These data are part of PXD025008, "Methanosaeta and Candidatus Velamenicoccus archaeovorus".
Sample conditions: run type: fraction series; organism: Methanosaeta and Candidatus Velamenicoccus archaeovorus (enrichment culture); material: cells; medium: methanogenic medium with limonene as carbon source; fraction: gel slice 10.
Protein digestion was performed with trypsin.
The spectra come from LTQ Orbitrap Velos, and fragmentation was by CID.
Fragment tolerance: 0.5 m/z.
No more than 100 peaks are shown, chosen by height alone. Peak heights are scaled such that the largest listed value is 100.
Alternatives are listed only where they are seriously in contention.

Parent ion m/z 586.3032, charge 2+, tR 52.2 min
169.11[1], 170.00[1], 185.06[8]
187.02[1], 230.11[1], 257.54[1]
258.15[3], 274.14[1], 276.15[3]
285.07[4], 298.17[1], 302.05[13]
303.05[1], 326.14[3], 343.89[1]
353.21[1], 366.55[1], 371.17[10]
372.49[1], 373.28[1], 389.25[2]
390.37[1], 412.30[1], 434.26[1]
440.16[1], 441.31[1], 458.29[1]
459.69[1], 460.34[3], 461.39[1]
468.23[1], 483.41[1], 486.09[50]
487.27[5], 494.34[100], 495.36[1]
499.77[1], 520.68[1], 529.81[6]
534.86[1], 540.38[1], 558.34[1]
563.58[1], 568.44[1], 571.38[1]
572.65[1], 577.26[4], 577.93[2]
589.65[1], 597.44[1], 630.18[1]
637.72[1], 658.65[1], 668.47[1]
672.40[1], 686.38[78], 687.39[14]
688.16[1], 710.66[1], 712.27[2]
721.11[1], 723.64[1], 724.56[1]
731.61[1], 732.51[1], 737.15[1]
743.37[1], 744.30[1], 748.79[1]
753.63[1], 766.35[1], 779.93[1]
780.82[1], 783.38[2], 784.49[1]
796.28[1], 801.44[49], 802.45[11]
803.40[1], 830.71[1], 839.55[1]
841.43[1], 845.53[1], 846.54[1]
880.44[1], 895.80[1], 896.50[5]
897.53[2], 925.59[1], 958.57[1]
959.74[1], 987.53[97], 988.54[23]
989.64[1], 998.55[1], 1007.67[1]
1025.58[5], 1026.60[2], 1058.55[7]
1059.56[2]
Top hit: LAWDPEALEK, probability 0.99
Formula: C54H82N12O17
Mass error: -0.2 ppm
Precursor neutral mass: 1170.592 Da
Order not shown by the fragments: P5-E6, A7-L8
Fragment ions: y2 276.15 | y4 460.34 | y6 686.38 | y7 801.44 | y8 987.53 | y8^2+ 494.34 | y9 1058.55 | y9^2+ 529.81 | b2 185.06 | b3 371.17 | b4 486.09 | b6 712.27 | b8 896.50 | b9 1025.58 | y2-H2O 258.15 | prec-H2O^2+ 577.26 | y4 M+1 461.39 | b4 M+1 487.27 | y6 M+1 687.39 | y7 M+1 802.45 | b8 M+1 897.53 | y8 M+1 988.54 | b9 M+1 1026.60 | y9 M+1 1059.56